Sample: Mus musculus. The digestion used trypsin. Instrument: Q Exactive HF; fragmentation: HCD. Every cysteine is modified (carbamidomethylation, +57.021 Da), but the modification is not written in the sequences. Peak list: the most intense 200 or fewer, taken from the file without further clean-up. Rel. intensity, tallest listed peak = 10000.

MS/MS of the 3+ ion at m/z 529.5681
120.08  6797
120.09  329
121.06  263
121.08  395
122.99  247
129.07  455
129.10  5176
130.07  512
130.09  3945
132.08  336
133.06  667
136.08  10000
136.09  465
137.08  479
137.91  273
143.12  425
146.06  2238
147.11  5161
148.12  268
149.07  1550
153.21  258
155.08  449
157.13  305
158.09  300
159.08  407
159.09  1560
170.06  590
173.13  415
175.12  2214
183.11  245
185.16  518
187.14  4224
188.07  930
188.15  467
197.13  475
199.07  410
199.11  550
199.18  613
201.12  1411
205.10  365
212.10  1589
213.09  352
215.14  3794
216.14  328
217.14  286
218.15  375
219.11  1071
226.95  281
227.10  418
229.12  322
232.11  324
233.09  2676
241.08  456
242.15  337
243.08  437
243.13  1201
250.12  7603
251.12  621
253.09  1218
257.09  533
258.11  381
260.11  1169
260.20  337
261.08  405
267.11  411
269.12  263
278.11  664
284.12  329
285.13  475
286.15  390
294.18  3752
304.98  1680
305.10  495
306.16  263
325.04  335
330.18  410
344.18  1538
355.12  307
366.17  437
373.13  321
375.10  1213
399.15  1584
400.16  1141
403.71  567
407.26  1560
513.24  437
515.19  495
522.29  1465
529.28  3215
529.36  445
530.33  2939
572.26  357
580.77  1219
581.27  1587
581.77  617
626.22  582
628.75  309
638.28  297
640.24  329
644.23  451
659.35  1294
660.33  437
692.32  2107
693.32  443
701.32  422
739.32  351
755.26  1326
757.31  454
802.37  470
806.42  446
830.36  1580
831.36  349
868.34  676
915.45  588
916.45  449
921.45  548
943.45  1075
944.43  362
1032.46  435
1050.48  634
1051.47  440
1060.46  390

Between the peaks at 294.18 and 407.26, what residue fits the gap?
The residue mass of leucine or isoleucine (L/I) is 113.08, which matches the gap of 113.08.

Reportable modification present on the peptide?
No, nothing to report.

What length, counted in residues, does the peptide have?
Residues: 12.

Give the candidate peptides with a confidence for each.
NYMQEDFHDLFK
Est. probability: 0.99

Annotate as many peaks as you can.
imm. F 120.08, imm. F iso1 121.08, y1-18 129.10, y1-17 130.09, imm. Y 136.08, imm. Y iso1 137.08, y1 147.11, y1 iso1 148.12, DL-28 internal 201.12, DL internal 229.12, a2 250.12, a2 iso1 251.12, HD internal 253.09, QE internal 258.11, b2-18 260.11, b2-17 261.08, b2 278.11, FH internal 285.13, y2 294.18, y5(2+) 330.18, HDL internal 366.17, DFH internal 400.16, y6(2+) 403.71, y3 407.26, FHDL internal 513.24, DFHD internal 515.19, y4 522.29, y9-18(2+) 580.77, y9-17(2+) 581.27, y9-17(2+) iso1 581.77, y5 659.35, y6 806.42, y7 921.45

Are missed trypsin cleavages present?
None were missed.

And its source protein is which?
Dynein axonemal heavy chain 7 (Dnah7b, L7N1Y0), residues 2283 to 2294 (shared; other genes: 2).